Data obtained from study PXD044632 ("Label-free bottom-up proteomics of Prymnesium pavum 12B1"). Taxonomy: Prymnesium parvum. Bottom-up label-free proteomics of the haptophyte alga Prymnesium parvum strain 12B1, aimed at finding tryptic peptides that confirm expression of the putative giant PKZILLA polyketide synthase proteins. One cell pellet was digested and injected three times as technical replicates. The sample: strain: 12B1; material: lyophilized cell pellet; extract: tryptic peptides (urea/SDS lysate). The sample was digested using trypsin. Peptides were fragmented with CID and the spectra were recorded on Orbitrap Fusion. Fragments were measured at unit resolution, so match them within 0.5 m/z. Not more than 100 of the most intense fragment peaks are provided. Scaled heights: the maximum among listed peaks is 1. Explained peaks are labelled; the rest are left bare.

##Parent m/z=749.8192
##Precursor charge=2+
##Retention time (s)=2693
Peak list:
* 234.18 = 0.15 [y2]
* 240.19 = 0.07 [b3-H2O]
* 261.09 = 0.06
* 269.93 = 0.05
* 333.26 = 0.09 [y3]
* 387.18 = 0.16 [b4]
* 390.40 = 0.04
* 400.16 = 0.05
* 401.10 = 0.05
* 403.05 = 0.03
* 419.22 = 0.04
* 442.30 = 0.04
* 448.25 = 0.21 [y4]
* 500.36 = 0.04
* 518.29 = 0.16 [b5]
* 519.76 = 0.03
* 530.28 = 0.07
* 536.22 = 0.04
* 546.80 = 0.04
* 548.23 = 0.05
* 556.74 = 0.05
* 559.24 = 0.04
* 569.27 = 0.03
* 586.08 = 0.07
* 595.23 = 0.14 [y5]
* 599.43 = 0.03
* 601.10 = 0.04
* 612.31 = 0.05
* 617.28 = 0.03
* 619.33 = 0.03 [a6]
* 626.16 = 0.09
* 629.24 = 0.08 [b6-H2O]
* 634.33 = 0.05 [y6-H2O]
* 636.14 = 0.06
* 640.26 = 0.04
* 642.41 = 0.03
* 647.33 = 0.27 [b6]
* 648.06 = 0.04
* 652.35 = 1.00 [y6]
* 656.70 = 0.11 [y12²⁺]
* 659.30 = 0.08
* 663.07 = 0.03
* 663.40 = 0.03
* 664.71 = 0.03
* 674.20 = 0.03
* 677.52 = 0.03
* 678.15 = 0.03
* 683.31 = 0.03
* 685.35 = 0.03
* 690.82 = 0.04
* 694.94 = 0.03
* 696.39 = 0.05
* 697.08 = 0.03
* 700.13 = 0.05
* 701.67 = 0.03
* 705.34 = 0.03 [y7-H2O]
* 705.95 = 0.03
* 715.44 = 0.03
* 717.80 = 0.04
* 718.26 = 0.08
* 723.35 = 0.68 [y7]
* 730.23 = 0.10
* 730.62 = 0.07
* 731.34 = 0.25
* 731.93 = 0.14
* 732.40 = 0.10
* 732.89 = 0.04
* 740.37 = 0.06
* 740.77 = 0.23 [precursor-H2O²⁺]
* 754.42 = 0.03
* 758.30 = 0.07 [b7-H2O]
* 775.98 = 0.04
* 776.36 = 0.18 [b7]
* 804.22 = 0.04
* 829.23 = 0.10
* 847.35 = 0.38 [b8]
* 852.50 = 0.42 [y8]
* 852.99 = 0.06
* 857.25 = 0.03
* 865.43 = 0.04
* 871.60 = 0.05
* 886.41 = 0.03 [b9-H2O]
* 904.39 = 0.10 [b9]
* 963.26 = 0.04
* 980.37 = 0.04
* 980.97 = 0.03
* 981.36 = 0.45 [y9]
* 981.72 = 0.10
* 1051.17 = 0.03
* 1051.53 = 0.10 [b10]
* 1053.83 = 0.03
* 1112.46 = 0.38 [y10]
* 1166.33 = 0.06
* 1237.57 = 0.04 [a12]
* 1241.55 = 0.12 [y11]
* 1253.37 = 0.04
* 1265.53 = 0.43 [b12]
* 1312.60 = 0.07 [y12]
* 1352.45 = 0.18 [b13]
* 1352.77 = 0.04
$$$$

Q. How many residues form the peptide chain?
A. Residue count: 14.

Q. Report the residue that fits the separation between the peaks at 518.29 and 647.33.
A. The gap is 129.04, which matches glutamate (E), residue mass 129.04.

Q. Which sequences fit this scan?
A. VSAEMEEAGM(ox)DVSK
Chance of being right: 0.99

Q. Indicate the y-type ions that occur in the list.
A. y2, y3, y4, y5, y6, y7, y8, y9, y10, y11 and y12.

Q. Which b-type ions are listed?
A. b4, b5, b6, b7, b8, b9, b10, b12 and b13.

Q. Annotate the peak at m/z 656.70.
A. m/z 656.70 represents y12²⁺, namely the last 12 residues (AEMEEAGMDVSK), charge 2+.